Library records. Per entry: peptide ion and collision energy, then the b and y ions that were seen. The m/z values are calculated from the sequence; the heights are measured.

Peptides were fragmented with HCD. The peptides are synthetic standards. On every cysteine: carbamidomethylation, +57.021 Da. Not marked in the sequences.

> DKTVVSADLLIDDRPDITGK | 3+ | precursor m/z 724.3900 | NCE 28
147.113 ... 19 "y1" / 173.092 ... 9 "b3^2"
204.134 ... 12 "y2" / 244.129 ... 48 "b2"
305.182 ... 14 "y3" / 345.177 ... 21 "b3"
393.727 ... 7 "y7^2" / 418.266 ... 15 "y4"
444.245 ... 17 "b4" / 451.241 ... 17 "y8^2"
543.314 ... 8 "b5" / 621.838 ... 6 "y11^2"
630.346 ... 10 "y6" / 678.380 ... 21 "y12^2"
735.894 ... 11 "y13^2" / 771.412 ... 20 "y14^2"
786.447 ... 8 "y7" / 814.928 ... 100 "y15^2"
816.410 ... 11 "b8" / 864.462 ... 93 "y16^2"
901.474 ... 31 "y8" / 913.997 ... 62 "y17^2"
964.520 ... 95 "y18^2" / 984.518 ... 7 "b18^2"
1016.501 ... 28 "y9" / 1042.578 ... 7 "b10"
1129.585 ... 34 "y10" / 1242.669 ... 21 "y11"
1470.780 ... 10 "y13" / 1628.849 ... 11 "y15"

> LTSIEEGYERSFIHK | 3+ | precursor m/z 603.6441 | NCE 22
147.113 ... 1 "y1" / 215.139 ... 25 "b2"
540.285 ... 12 "y8^2" / 568.796 ... 5 "y9^2"
633.317 ... 5 "y10^2" / 697.839 ... 21 "y11^2"
754.381 ... 11 "y12^2" / 797.897 ... 100 "y13^2"
848.420 ... 25 "y14^2"

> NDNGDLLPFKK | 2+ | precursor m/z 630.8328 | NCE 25
147.113 ... 18 "y1" / 230.077 ... 35 "b2"
275.208 ... 10 "y2" / 344.120 ... 7 "b3"
401.142 ... 5 "b4" / 422.276 ... 4 "y3"
459.276 ... 2 "y8^2" / 516.168 ... 11 "b5"
516.298 ... 44 "y9^2" / 519.329 ... 100 "y4"
573.811 ... 24 "y10^2" / 629.253 ... 9 "b6"
632.413 ... 19 "y5" / 742.337 ... 13 "b7"
745.497 ... 22 "y6" / 860.524 ... 10 "y7"
917.545 ... 32 "y8" / 986.458 ... 2 "b9"
1031.588 ... 29 "y9" / 1114.553 ... 3 "b10"
1146.615 ... 3 "y10"

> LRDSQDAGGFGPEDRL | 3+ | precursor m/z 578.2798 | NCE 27
132.102 ... 1 "y1" / 270.192 ... 2 "b2"
288.203 ... 7 "y2" / 300.659 ... 2 "b5^2"
315.166 ... 49 "y5^2" / 343.677 ... 41 "y6^2"
358.172 ... 14 "b6^2" / 393.691 ... 6 "b7^2"
403.230 ... 11 "y3" / 417.211 ... 17 "y7^2"
422.201 ... 9 "b8^2" / 445.722 ... 3 "y8^2"
450.712 ... 12 "b9^2" / 472.251 ... 2 "b4"
474.233 ... 3 "y9^2" / 509.751 ... 1 "y10^2"
524.246 ... 3 "b10^2" / 532.273 ... 13 "y4"
552.757 ... 5 "b11^2" / 600.310 ... 7 "b5"
629.325 ... 62 "y5" / 686.347 ... 100 "y6"
715.337 ... 29 "b6" / 786.374 ... 15 "b7"
833.415 ... 13 "y7" / 843.396 ... 13 "b8"
890.437 ... 9 "y8" / 900.417 ... 51 "b9"
947.458 ... 23 "y9" / 1018.495 ... 2 "y10"
1047.485 ... 11 "b10" / 1104.507 ... 7 "b11"

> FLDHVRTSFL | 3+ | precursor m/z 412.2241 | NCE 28
132.102 ... 80 "y1" / 257.126 ... 1 "b4^2"
261.160 ... 11 "b2" / 279.170 ... 7 "y2"
376.187 ... 5 "b3" / 384.711 ... 8 "b6^2"
430.243 ... 21 "y7^2" / 435.235 ... 13 "b7^2"
478.751 ... 100 "b8^2" / 487.756 ... 17 "y8^2"
513.246 ... 5 "b4" / 544.298 ... 26 "y9^2"
552.285 ... 28 "b9^2" / 612.314 ... 2 "b5"
623.351 ... 8 "y5" / 722.420 ... 9 "y6"
859.478 ... 2 "y7" / 956.495 ... 14 "b8"
974.505 ... 2 "y8"

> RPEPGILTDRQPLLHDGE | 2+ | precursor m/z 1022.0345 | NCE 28
254.161 ... 14 "b2" / 383.204 ... 14 "b3"
780.389 ... 5 "y7" / 919.997 ... 100 "b16^2"
979.521 ... 27 "b9" / 1064.548 ... 23 "y9"
1660.865 ... 5 "y15"

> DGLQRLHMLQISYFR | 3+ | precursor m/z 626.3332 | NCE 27
173.056 ... 5 "b2" / 175.119 ... 21 "y1"
286.140 ... 11 "b3" / 322.187 ... 7 "y2"
407.216 ... 7 "y6^2" / 410.725 ... 67 "b7^2"
476.245 ... 93 "b8^2" / 485.251 ... 11 "y3"
532.787 ... 56 "b9^2" / 570.299 ... 9 "b5"
572.283 ... 63 "y4" / 596.816 ... 100 "b10^2"
597.808 ... 23 "y9^2" / 653.358 ... 30 "b11^2"
654.350 ... 9 "y10^2" / 683.383 ... 18 "b6"
685.367 ... 63 "y5" / 732.401 ... 14 "y11^2"
796.430 ... 28 "y12^2" / 813.425 ... 72 "y6"
820.442 ... 28 "b7" / 926.509 ... 37 "y7"
951.483 ... 9 "b8" / 1057.550 ... 18 "y8"

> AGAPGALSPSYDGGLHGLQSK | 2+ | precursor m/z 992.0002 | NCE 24
200.103 ... 2 "b3" / 234.145 ... 1 "y2"
297.156 ... 4 "b4" / 354.177 ... 3 "b5"
362.203 ... 5 "y3" / 425.214 ... 14 "b6"
475.287 ... 3 "y4" / 532.309 ... 9 "y5"
538.298 ... 28 "b7" / 625.330 ... 24 "b8"
669.368 ... 6 "y6" / 679.839 ... 3 "y13^2"
723.355 ... 2 "y14^2" / 779.897 ... 3 "y15^2"
811.402 ... 1 "b18^2" / 875.431 ... 3 "b19^2"
892.452 ... 100 "y18^2" / 896.495 ... 11 "y9"
918.947 ... 2 "b20^2" / 927.971 ... 12 "y19^2"
956.482 ... 2 "y20^2" / 972.479 ... 2 "b11"
1011.522 ... 4 "y10" / 1087.505 ... 5 "b12"
1144.527 ... 2 "b13" / 1174.585 ... 2 "y11"
1261.617 ... 3 "y12" / 1314.632 ... 3 "b15"
1358.670 ... 49 "y13" / 1445.702 ... 37 "y14"
1451.691 ... 3 "b16" / 1558.786 ... 9 "y15"
1621.797 ... 2 "b18" / 1629.823 ... 2 "y16"
1686.845 ... 2 "y17"

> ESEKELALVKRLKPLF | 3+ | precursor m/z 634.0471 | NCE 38
166.086 ... 100 "y1" / 217.082 ... 36 "b2"
279.170 ... 35 "y2" / 346.124 ... 5 "b3"
376.223 ... 94 "y3" / 451.303 ... 7 "y7^2"
474.219 ... 21 "b4" / 500.837 ... 10 "y8^2"
504.318 ... 8 "y4" / 557.379 ... 16 "y9^2"
592.898 ... 33 "y10^2" / 603.262 ... 17 "b5"
642.370 ... 5 "b11^2" / 649.440 ... 43 "y11^2"
713.961 ... 55 "y12^2" / 716.346 ... 9 "b6"
762.959 ... 13 "b13^2" / 773.503 ... 13 "y6"
778.008 ... 35 "y13^2" / 787.383 ... 13 "b7"
842.530 ... 7 "y14^2" / 868.027 ... 4 "b15^2"
900.467 ... 4 "b8" / 901.598 ... 44 "y7"
1000.667 ... 38 "y8" / 1113.751 ... 23 "y9"
1184.788 ... 27 "y10" / 1297.872 ... 9 "y11"
1426.914 ... 6 "y12"

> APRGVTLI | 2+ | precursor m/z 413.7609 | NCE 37
132.102 ... 91 "y1" / 169.097 ... 5 "b2"
245.186 ... 15 "y2" / 291.672 ... 2 "b6^2"
325.198 ... 27 "b3" / 382.220 ... 8 "b4"
481.288 ... 30 "b5" / 582.336 ... 100 "b6"
695.420 ... 21 "b7" / 755.477 ... 4 "y7"